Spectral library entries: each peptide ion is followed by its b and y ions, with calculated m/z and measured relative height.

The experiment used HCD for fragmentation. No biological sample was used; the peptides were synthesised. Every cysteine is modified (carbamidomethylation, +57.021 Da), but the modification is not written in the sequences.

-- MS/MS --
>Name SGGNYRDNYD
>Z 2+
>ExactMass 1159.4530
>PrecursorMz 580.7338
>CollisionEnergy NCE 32
134.045 / 180 <y1>
145.061 / 390 <b2>
202.082 / 150 <b3>
297.108 / 260 <y2>
316.125 / 130 <b4>
514.215 / 60 <b9++>
635.290 / 80 <b6>
682.279 / 260 <y5>
750.317 / 220 <b7>
845.342 / 300 <y6>
864.359 / 1000 <b8>
959.385 / 210 <y7>
1016.407 / 420 <y8>
1027.423 / 90 <b9>
1073.428 / 120 <y9>

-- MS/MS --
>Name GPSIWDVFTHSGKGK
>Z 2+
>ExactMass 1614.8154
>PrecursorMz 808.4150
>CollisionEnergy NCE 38
147.113 / 120 <y1>
155.081 / 530 <b2>
204.134 / 200 <y2>
242.114 / 1000 <b3>
332.229 / 70 <y3>
355.198 / 80 <b4>
389.251 / 160 <y4>
476.283 / 360 <y5>
613.342 / 370 <y6>
656.304 / 60 <b6>
714.389 / 350 <y7>
861.458 / 300 <y8>
960.526 / 210 <y9>
1075.553 / 360 <y10>
1261.632 / 390 <y11>
1374.716 / 50 <y12>
1461.749 / 40 <y13>

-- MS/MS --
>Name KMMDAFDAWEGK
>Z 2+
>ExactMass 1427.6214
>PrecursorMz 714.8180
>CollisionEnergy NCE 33
147.113 / 239 <y1>
204.134 / 1000 <y2>
260.143 / 196 <b2>
333.177 / 413 <y3>
391.183 / 152 <b3>
506.210 / 196 <b4>
519.256 / 435 <y4>
577.247 / 109 <b5>
590.293 / 478 <y5>
705.320 / 239 <y6>
724.316 / 109 <b6>
839.343 / 174 <b7>
852.389 / 239 <y7>
910.380 / 239 <b8>
923.426 / 348 <y8>
1038.453 / 348 <y9>
1096.459 / 152 <b9>
1169.493 / 718 <y10>
1225.502 / 109 <b10>
1282.523 / 65 <b11>
1300.534 / 435 <y11>

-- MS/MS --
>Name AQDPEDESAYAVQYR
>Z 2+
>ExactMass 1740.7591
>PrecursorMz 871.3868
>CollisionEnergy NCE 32
175.119 / 340 <y1>
200.103 / 520 <b2>
315.130 / 400 <b3>
338.182 / 200 <y2>
466.241 / 490 <y3>
565.309 / 320 <y4>
636.346 / 470 <y5>
714.326 / 470 <y12++>
799.410 / 660 <y6>
870.447 / 520 <y7>
957.479 / 740 <y8>
1086.521 / 580 <y9>
1201.548 / 750 <y10>
1330.591 / 310 <y11>
1427.644 / 1000 <y12>

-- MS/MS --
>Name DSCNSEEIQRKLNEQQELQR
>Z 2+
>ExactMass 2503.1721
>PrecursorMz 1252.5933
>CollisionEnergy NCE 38
175.119 / 800 <y1>
203.066 / 60 <b2>
303.178 / 190 <y2>
363.097 / 120 <b3>
416.262 / 460 <y3>
477.140 / 70 <b4>
545.304 / 130 <y4>
564.172 / 130 <b5>
643.347 / 40 <y10++>
673.363 / 130 <y5>
693.214 / 40 <b6>
721.397 / 120 <y11++>
785.426 / 90 <y12++>
801.421 / 380 <y6>
822.257 / 80 <b7>
841.968 / 360 <y13++>
906.490 / 330 <y14++>
930.464 / 170 <y7>
971.011 / 100 <y15++>
1014.527 / 140 <y16++>
1044.507 / 260 <y8>
1151.564 / 50 <y18++>
1157.591 / 310 <y9>
1195.080 / 1000 <y19++>
1219.501 / 60 <b10>
1285.686 / 170 <y10>

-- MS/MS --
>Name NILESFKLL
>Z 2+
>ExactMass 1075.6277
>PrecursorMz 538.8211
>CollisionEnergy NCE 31
132.102 / 350 <y1>
228.134 / 960 <b2>
245.186 / 210 <y2>
341.218 / 300 <b3>
373.281 / 200 <y3>
470.261 / 60 <b4>
520.349 / 90 <y4>
607.381 / 280 <y5>
736.424 / 420 <y6>
849.508 / 1000 <y7>
945.540 / 90 <b8>

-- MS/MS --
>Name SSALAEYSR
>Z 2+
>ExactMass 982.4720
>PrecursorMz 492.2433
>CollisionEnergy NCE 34
175.071 / 120 <b2>
175.119 / 80 <y1>
246.108 / 230 <b3>
262.151 / 40 <y2>
359.193 / 30 <b4>
369.693 / 10 <y6++>
425.214 / 210 <y3>
554.257 / 330 <y4>
625.294 / 1000 <y5>
738.378 / 430 <y6>
809.415 / 320 <y7>
896.447 / 30 <y8>

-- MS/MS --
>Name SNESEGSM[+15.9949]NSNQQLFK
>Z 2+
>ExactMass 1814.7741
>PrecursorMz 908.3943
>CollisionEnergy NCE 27
147.113 / 300 <y1>
202.082 / 480 <b2>
294.181 / 680 <y2>
331.125 / 430 <b3>
407.265 / 400 <y3>
418.157 / 160 <b4>
535.324 / 280 <y4>
547.199 / 130 <b5>
604.221 / 80 <b6>
606.788 / 40 <y10++>
635.298 / 60 <y11++>
663.382 / 170 <y5>
691.253 / 50 <b7>
699.820 / 70 <y12++>
743.336 / 260 <y13++>
777.425 / 250 <y6>
807.857 / 110 <y14++>
838.288 / 50 <b8>
864.457 / 390 <y7>
864.878 / 30 <y15++>
952.331 / 40 <b9>
978.500 / 480 <y8>
1039.363 / 40 <b10>
1125.536 / 320 <y9>
1153.406 / 30 <b11>
1212.568 / 300 <y10>
1269.589 / 1000 <y11>
1281.465 / 40 <b12>
1398.632 / 330 <y12>
1409.523 / 50 <b13>
1485.664 / 340 <y13>
1522.607 / 60 <b14>
1614.706 / 30 <y14>
1669.676 / 40 <b15>

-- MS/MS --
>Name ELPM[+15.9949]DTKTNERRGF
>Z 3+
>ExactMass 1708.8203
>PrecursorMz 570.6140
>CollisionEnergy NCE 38
166.086 / 19 <y1>
243.134 / 111 <b2>
268.159 / 74 <y4++>
379.209 / 37 <y3>
440.225 / 74 <y7++>
504.273 / 130 <y8++>
535.310 / 111 <y4>
554.797 / 889 <y9++>
612.310 / 1000 <y10++>
685.828 / 519 <y11++>
734.354 / 574 <y12++>